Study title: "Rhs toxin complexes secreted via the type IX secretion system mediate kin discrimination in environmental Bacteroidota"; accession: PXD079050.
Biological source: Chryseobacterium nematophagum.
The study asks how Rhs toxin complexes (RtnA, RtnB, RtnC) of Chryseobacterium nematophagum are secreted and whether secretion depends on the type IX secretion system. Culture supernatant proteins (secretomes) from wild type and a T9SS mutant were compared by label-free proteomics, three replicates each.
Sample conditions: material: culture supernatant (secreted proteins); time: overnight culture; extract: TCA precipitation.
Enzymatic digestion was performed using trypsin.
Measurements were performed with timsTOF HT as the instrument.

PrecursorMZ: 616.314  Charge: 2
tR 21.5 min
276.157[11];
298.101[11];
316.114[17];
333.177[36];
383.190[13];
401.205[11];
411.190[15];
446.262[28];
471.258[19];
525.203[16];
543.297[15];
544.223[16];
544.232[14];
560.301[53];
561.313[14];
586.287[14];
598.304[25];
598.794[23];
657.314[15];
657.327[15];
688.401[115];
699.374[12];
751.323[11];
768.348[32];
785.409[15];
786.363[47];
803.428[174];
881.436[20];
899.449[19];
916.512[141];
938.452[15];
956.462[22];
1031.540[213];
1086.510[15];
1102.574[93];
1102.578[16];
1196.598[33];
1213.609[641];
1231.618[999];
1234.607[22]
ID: EADLDKNIGEK
Match confidence: very high, 99%
Elemental formula: C51H86N14O21; Calculated monoisotopic mass: 1230.6092 Da; Matched intensity: 70%; Source protein: starch synthase (D1631_15570, A0A3M7LAJ4); Neutral mass: 1230.613 Da; Residues whose order the peaks leave open: E10-K11
Labelled peaks: 276.16 is y_2 +EK | 333.18 is y_3 +G | 446.26 is y_4 +I | 560.30 is y_5 +N | 688.40 is y_6 +K | 803.43 is y_7 +D | 916.51 is y_8 +L | 1031.54 is y_9 +D | 1102.57 is y_10 +A | 316.11 is b_3 +EAD | 544.22 is b_5 +LD | 786.36 is b_7 +KN | 899.45 is b_8 +I | 956.46 is b_9 +G | 785.41 is y_7-H2O | 298.10 is b_3-H2O | 411.19 is b_4-H2O | 768.35 is b_7-H2O | 881.44 is b_8-H2O | 938.45 is b_9-H2O | 1231.62 is parent | 471.26 is int LDKN